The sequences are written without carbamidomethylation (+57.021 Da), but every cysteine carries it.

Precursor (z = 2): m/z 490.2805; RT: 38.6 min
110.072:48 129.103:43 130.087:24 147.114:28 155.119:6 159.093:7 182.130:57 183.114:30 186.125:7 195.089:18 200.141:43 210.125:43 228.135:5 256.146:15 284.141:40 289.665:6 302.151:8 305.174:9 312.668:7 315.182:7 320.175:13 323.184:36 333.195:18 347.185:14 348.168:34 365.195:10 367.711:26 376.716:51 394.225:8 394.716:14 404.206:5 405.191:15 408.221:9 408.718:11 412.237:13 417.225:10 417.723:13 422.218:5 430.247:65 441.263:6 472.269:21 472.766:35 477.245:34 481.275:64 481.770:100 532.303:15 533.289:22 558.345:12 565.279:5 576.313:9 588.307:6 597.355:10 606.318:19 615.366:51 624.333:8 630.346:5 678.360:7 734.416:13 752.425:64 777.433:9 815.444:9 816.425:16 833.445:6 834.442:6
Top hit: QVHGKPWK
Confidence: 0.99
Modified residues: none | Theoretical neutral mass: 978.5399 Da | Share of listed intensity explained: 73% | Residues whose order the peaks leave open: Q1-V2
Annotation: 147.114 is y1 | 333.195 is y2 | 430.247 is y3 | 558.345 is y4 | 615.366 is y5 | 752.425 is y6 | 376.716 is y6^2 | 228.135 is b2 | 365.195 is b3 | 422.218 is b4 | 833.445 is b7 | 417.225 is b7^2 | 129.103 is y1-18 | 130.087 is y1-17 | 412.237 is y3-18 | 210.125 is b2-18 | 347.185 is b3-18 | 348.168 is b3-17 | 404.206 is b4-18 | 405.191 is b4-17 | 532.303 is b5-18 | 533.289 is b5-17 | 630.346 is b6-17 | 315.182 is b6-18^2 | 815.444 is b7-18 | 816.425 is b7-17 | 408.221 is b7-18^2 | 408.718 is b7-17^2 | 200.141 is a2 | 394.225 is a4 | 481.275 is p-18^2 | 481.770 is p-17^2 | 186.125 is internal GK | 195.089 is internal HG | 256.146 is internal PW-28 | 284.141 is internal PW | 323.184 is internal HGK | 110.072 is H immonium | 159.093 is W immonium | 834.442 is b7 iso1

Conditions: Sample origin: Homo sapiens. Fragmentation type: HCD.